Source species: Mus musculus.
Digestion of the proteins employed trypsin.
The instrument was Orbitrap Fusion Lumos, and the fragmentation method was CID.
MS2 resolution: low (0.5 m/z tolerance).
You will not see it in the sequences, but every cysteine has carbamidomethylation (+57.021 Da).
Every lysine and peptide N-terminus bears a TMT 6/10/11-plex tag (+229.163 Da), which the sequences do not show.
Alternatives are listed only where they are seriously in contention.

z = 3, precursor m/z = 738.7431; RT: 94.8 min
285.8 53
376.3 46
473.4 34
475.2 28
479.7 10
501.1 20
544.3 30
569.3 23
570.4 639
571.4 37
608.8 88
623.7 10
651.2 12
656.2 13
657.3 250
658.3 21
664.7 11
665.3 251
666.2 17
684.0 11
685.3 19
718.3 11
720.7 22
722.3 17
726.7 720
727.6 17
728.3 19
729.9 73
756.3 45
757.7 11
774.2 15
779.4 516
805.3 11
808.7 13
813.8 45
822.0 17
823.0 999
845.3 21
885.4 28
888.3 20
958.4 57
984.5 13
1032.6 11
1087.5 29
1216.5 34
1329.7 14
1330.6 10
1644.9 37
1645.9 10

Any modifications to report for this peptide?
No.

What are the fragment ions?
* 823.0 = b13²⁺
* 570.4 = y3
* 779.4 = b12²⁺
* 665.3 = b10²⁺
* 657.3 = y4
* 608.8 = b9²⁺
* 729.9 = b11²⁺
* 958.4 = b7
* 285.8 = y3²⁺
* 376.3 = y1
* 1644.9 = b13
* 571.4 = y3 M+1
* 1216.5 = b9
* 473.4 = y2
* 1087.5 = b8
* 475.2 = b3
* 885.4 = y6
* 720.7 = b11-H2O²⁺
* 658.3 = y4 M+1
* 845.3 = b6
* 1329.7 = b10
* 1330.6 = b10 M+1
* 1645.9 = b13 M+1

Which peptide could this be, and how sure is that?
- TGSPLCIEEIEVSPPK (firm)

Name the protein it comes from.
All-trans-retinol dehydrogenase [NAD(+)] ADH4 (Adh4, Q9QYY9), residues 18 to 33.